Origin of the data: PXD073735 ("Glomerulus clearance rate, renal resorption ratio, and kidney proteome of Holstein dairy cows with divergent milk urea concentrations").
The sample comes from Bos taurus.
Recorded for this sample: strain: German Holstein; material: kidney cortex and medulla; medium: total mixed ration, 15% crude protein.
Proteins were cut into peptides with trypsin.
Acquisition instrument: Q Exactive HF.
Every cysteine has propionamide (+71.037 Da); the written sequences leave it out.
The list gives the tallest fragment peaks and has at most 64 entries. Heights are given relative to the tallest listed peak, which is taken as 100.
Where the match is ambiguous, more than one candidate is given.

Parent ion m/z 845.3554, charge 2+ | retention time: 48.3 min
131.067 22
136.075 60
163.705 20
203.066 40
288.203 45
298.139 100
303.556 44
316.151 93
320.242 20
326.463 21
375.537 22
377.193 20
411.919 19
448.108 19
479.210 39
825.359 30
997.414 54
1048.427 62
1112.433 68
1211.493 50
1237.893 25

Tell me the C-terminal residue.
Arginine, i.e. R.

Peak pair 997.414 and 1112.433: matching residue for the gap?
Spacing 115.019 -> aspartate (D), residue mass 115.027.

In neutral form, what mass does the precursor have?
(m/z − 1.00728) × 2 = 1688.696 Da.

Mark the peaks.
288.20 = y(2), 825.36 = y(6), 997.41 = y(8), 1112.43 = y(9), 1211.49 = y(10), 203.07 = b(2), 316.15 = b(3), 479.21 = b(4), 298.14 = b(3)-H2O, 136.08 = imm Y

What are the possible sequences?
DSLYVDGDCTM(+15.99)DIR
Reliability: 0.99

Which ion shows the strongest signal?
At m/z 298.139: b(3)-H2O, corresponding to the first 3 residues (DSL), charge 1+ after loss of water.

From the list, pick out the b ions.
b2, b3 and b4.